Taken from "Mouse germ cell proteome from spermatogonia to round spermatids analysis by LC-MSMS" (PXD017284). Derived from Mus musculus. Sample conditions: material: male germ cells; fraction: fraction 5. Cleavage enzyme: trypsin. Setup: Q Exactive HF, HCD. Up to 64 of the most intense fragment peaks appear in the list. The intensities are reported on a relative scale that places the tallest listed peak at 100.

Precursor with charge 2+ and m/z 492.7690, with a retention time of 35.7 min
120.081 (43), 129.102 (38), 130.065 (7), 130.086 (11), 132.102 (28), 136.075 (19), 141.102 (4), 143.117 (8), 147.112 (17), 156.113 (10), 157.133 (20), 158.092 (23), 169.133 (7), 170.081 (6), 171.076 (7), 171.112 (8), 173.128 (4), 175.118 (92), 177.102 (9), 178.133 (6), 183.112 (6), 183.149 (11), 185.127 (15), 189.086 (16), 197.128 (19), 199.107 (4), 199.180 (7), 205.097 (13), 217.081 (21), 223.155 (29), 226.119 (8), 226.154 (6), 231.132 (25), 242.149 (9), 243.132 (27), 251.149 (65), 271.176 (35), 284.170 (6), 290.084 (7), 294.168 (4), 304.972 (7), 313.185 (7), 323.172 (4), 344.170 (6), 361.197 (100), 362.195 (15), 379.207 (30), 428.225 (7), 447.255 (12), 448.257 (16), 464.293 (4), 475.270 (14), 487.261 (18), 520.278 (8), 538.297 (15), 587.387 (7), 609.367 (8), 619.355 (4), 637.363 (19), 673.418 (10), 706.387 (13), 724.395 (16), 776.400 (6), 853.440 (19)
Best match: KPAGPSVSEL, strong
Modifications: none
Molecular formula: C43H73N11O15
Theoretical neutral mass: 983.5288 Da
Intensity explained: 14%
From protein: Histone H1.1 (H1-1, P43275)
Peptide ends: one end was not made by the enzyme
Annotation: 132.102 is y1 | 226.154 is b2 | 538.297 is b6 | 637.363 is b7 | 724.395 is b8 | 853.440 is b9 | 243.132 is y2-H2O | 619.355 is b7-H2O | 706.387 is b8-H2O | 609.367 is a7